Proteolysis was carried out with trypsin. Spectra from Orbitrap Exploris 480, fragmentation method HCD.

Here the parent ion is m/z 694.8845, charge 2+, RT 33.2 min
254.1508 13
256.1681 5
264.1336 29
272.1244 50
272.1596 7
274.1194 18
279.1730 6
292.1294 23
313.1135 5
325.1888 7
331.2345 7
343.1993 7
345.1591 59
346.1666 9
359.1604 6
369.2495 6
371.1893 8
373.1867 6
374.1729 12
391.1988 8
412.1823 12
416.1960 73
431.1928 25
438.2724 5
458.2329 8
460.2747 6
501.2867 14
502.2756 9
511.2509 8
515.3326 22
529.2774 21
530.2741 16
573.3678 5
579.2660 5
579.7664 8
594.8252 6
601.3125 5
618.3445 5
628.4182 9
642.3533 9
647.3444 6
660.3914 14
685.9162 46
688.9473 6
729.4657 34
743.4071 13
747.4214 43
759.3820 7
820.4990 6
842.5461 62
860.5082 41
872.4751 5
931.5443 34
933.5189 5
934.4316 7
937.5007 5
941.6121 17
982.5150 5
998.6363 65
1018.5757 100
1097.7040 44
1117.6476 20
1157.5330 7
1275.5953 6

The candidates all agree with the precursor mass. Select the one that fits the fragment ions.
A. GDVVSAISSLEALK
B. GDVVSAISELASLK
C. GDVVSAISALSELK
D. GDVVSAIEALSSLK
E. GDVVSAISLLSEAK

Answer: A, GDVVSAISSLEALK. The number of matched b and y ions is 12 for A, 10 for B, 10 for C, 9 for D and 10 for E.

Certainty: very strong, 99%
Identified fragments:
331.2345 → y3
460.2747 → y4
573.3678 → y5
660.3914 → y6
747.4214 → y7
860.5082 → y8
931.5443 → y9
1018.5757 → y10
1117.6476 → y11
272.1244 → b3
371.1893 → b4
642.3533 → b7
501.2867 → y10-NH3^2
511.2509 → b6-H2O
343.1993 → a4
254.1508 → int SAI-H2O
272.1596 → int SAI